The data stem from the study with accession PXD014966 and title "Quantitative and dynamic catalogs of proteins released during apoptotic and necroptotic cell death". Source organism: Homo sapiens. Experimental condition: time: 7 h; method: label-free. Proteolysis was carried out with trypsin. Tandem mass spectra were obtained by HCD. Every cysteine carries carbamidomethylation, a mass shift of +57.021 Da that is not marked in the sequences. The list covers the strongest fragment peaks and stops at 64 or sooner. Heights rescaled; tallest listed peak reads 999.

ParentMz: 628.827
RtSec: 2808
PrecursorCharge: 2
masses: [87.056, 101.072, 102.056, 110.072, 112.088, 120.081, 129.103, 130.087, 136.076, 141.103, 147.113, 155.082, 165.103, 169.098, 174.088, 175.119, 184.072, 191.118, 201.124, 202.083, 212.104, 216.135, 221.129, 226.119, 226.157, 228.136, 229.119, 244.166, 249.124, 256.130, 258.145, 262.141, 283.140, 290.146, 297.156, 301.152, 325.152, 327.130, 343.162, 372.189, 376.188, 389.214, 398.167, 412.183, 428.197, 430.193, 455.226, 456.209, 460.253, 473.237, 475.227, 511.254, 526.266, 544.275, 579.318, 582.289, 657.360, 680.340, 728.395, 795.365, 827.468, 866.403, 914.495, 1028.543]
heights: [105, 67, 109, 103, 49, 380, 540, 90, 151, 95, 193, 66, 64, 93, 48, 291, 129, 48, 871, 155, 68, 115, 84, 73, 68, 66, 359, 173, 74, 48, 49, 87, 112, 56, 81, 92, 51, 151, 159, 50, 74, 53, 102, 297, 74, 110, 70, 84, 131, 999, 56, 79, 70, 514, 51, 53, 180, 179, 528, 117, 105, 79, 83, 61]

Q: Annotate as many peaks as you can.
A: imm(N) at 87.056 | y(1)-H2O at 129.103 | y(1)-NH3 at 130.087 | int AP-CO at 141.103 | y(1) at 147.113 | int AP at 169.098 | int NS-CO at 174.088 | int NS-H2O at 184.072 | a(2) at 201.124 | int NS at 202.083 | int PN at 212.104 | int IN at 228.136 | b(2) at 229.119 | int SVA at 258.145 | y(2) at 262.141 | int APN at 283.140 | int NSV at 301.152 | b(3)-H2O at 325.152 | int PND at 327.130 | b(3) at 343.162 | int NSVA at 372.189 | y(3) at 376.188 | int APND at 398.167 | b(4)-H2O at 412.183 | b(4) at 430.193 | y(4)-H2O at 455.226 | y(4)-NH3 at 456.209 | y(4) at 473.237 | b(5)-H2O at 511.254 | y(5)-H2O at 526.266 | y(5) at 544.275 | b(6)-H2O at 582.289 | y(6) at 657.360 | y(7) at 728.395 | y(8) at 827.468 | y(9) at 914.495 | y(10) at 1028.543

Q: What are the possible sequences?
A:
* DINSVAIAPNDK	99%
Likely also present: SKPGAAMVEM[Oxidation]ADGYAVDR (3+), giving y(1) at 175.119 | b(2) at 216.135 | y(2) at 290.146 | y(3) at 389.214 | y(4) at 460.253 | y(6) at 680.340 | y(7) at 795.365 | y(8) at 866.403